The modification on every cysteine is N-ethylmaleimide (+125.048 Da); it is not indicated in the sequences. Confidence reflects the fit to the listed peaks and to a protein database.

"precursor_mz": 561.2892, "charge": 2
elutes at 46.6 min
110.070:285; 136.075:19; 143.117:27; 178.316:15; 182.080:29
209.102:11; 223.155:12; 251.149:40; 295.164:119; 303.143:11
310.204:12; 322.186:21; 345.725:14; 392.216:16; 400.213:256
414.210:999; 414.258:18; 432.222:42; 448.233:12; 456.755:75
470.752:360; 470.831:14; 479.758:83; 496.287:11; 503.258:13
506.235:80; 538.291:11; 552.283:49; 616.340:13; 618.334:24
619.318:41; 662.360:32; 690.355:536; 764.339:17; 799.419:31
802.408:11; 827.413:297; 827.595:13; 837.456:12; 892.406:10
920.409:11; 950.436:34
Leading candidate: YRADIAHLY 99%
Modified residues: none
Intensity explained: 84%
Bond coverage: 7 of 8
Measured neutral mass: 1120.564 Da
Peak annotations:
110.070:285 immonium H; 136.075:19 immonium Y; 143.117:27 ?; 178.316:15 ?; 182.080:29 y1
209.102:11 internal-AH; 223.155:12 internal-HL-CO; 251.149:40 internal-HL; 295.164:119 y2; 303.143:11 b2-NH3
310.204:12 ?; 322.186:21 internal-IAH; 345.725:14 ?; 392.216:16 ?; 400.213:256 ?
414.210:999 b7(2+); 414.258:18 ?; 432.222:42 y3; 448.233:12 ?; 456.755:75 ?
470.752:360 b8(2+); 470.831:14 ?; 479.758:83 y8(2+); 496.287:11 ?; 503.258:13 y4
506.235:80 b4; 538.291:11 ?; 552.283:49 p-H2O(2+); 616.340:13 y5; 618.334:24 ?
619.318:41 b5; 662.360:32 a6; 690.355:536 b6; 764.339:17 ?; 799.419:31 a7
802.408:11 y7; 827.413:297 b7; 827.595:13 ?; 837.456:12 ?; 892.406:10 ?
920.409:11 ?; 950.436:34 ?

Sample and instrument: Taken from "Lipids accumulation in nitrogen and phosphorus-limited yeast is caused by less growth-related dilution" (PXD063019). The study's record names Yarrowia lipolytica and Rhodotorula toruloides. Recorded for this sample: strain: IFO0880; material: cells; method: label-free data-dependent acquisition, Orbitrap Fusion Lumos. The protease here was trypsin. The fragmentation method was HCD.